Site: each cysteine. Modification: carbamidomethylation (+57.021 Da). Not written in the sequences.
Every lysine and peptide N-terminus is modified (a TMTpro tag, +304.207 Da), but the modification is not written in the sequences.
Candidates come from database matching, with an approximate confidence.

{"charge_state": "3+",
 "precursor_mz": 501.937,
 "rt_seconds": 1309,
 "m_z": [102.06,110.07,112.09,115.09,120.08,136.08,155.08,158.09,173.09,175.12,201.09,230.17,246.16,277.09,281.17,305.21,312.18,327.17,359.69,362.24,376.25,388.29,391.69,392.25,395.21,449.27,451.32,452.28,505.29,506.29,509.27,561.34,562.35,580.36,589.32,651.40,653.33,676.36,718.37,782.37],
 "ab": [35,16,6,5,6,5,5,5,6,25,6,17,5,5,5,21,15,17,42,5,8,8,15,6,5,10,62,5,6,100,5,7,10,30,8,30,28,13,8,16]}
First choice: SGGM(ox)EAAEK
Estimated probability: 99%
Modified residues: oxidation on M4
Molecular formula: C50[13C]14H108N12[15N]4O22S
Share of listed intensity explained: 59%
Bond coverage: 8 of 8
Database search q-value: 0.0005
Observed mass: 1502.789 Da
Order not fixed by the main ion series: none
Peaks accounted for:
- 102.06: imm E
- 173.09: internal-EA-CO
- 201.09: internal-EA
- 277.09: internal-M(ox)E
- 305.21: whole tag
- 392.25: b1
- 449.27: b2
- 451.32: y1
- 506.29: b3
- 562.35: y2-H2O
- 580.36: y2
- 651.40: y3
- 653.33: b4
- 718.37: b5-CH4SO
- 782.37: b5

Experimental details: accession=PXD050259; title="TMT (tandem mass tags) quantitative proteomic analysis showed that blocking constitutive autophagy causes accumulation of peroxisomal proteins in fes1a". Sample: Arabidopsis thaliana. Recorded for this sample: material: seedlings; medium: MS solid medium. Proteolytic enzyme: trypsin. Peptides were fragmented with HCD and the spectra were recorded on Q Exactive HF.